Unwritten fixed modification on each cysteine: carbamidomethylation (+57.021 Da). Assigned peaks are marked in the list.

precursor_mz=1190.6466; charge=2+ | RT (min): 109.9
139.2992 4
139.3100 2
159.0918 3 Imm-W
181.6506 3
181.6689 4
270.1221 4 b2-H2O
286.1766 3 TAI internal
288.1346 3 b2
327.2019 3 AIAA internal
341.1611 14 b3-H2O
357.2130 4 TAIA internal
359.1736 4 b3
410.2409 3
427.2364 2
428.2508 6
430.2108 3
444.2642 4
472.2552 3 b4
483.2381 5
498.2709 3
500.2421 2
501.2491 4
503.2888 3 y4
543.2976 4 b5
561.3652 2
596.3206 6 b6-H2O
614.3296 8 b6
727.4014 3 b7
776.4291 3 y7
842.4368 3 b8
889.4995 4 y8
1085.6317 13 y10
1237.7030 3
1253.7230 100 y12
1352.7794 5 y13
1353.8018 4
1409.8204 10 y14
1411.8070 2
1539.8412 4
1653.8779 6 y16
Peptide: WTAIAAIDEGVPAPVLTTALQSR
Conf.: very strong, 99%
PTMs: none; Elemental formula: C107H174N28O33; Calculated monoisotopic mass: 2379.2798 Da; Intensity explained: 77%; Backbone bonds with an ion: 14 of 22; Protein's organism: Mycobacterium tuberculosis

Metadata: Source species: Mycobacterium tuberculosis H37Rv. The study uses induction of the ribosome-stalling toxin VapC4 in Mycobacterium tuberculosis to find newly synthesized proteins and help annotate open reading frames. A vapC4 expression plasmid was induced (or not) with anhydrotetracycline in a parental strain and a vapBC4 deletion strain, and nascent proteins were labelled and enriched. The digestion used trypsin. Instrument | Orbitrap Eclipse.